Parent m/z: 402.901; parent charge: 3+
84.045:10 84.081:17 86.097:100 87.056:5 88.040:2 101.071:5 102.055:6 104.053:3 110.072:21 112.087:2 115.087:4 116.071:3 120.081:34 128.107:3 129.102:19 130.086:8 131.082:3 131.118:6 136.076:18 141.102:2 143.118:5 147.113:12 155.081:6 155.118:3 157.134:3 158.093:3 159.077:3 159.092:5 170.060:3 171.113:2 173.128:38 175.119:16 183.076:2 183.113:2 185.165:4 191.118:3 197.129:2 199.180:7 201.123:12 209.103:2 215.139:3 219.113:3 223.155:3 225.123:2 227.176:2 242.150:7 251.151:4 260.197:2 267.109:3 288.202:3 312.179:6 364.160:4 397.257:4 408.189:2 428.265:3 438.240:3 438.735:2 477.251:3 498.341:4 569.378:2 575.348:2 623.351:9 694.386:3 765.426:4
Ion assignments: imm. E-H2O 84.045 | imm. K-NH3 84.081 | imm. L/I 86.097 | imm. Q 101.071 | imm. E 102.055 | imm. H 110.072 | y1-H2O 129.102 | y1-NH3 130.086 | y1 147.113 | a2 173.128 | b2-H2O 183.113 | int. LL-CO 199.180 | b2 201.123 | int. HL-CO 223.155 | int. LL 227.176 | int. LQ 242.150 | int. HL 251.151 | y2 260.197 | int. EH 267.109 | y5++ 312.179 | int. PEH 364.160 | y3 397.257 | y8-H2O++ 438.240 | y8-NH3++ 438.735 | y5 623.351 | y6 694.386 | y7 765.426
Hits:
* SLLQAAPEHLK: 99%
Chemical formula: C54H91N15O16
Calculated monoisotopic mass: 1205.6768 Da
Intensity explained: 64%
Bonds covered: 7 of 10
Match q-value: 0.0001
From protein: Alpha/beta hydrolase (PANT1444_LOCUS3322, A0A7S0E5S1)
Precursor neutral mass: 1205.681 Da
Order not fixed by the main ion series: S1-L2, L3-Q4, P7-E8

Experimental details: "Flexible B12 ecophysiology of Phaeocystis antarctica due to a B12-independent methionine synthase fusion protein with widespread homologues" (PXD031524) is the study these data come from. Taxon: Phaeocystis antarctica. The study examines how the Antarctic haptophyte Phaeocystis antarctica responds to a matrix of iron and vitamin B12 conditions, testing whether it requires B12. Cultures were analysed by label-free shotgun proteomics with proteogenomics, which detected a B12-independent methionine synthase fusion protein (MetE-fusion). Proteins were proteolysed with trypsin. MS used: Q Exactive.